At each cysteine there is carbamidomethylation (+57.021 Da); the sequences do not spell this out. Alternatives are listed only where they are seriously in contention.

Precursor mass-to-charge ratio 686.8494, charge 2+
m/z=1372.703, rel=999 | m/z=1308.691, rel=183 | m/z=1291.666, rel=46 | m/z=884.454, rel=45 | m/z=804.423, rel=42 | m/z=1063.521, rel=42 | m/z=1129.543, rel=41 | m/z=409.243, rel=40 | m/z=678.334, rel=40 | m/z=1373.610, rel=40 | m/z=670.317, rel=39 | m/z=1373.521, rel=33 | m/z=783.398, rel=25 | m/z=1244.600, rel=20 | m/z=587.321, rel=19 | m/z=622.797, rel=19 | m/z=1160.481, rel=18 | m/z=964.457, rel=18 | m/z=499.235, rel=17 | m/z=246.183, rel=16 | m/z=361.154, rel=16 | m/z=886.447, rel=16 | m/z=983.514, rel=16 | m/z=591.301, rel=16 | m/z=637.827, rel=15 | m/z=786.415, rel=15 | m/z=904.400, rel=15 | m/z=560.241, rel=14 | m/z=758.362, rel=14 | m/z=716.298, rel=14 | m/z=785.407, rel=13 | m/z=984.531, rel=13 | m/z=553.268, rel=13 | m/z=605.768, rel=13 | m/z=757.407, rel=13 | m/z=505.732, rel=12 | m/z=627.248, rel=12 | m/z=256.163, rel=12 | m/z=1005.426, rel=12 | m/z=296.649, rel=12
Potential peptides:
- KNM(ox)VTLTCYVK (prob. 99%)
PTMs: oxidation on M3
Mass error: -3.5 ppm
Bonds covered: 8 of 10
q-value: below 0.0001
Protein match: Ig-like domain-containing protein (A0A8C9Z2A6)
Annotated peaks: y2 (246.183), y3 (409.243), y10^2+ (622.797), y5 (670.317), precursor-NH3^2+ (678.334), y6 (783.398), b7-H2O (786.415), b7 (804.423), y7 (884.454), b8 (964.457), y8 (983.514), b9-CH4SO (1063.521), y10 (1244.600)

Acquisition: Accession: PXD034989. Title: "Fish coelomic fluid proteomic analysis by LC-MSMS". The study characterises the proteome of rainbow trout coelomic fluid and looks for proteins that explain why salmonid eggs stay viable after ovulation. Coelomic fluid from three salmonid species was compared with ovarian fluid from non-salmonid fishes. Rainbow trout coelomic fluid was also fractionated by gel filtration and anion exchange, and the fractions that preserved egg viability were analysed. Proteins were cut into peptides with trypsin. Recorded on timsTOF Pro.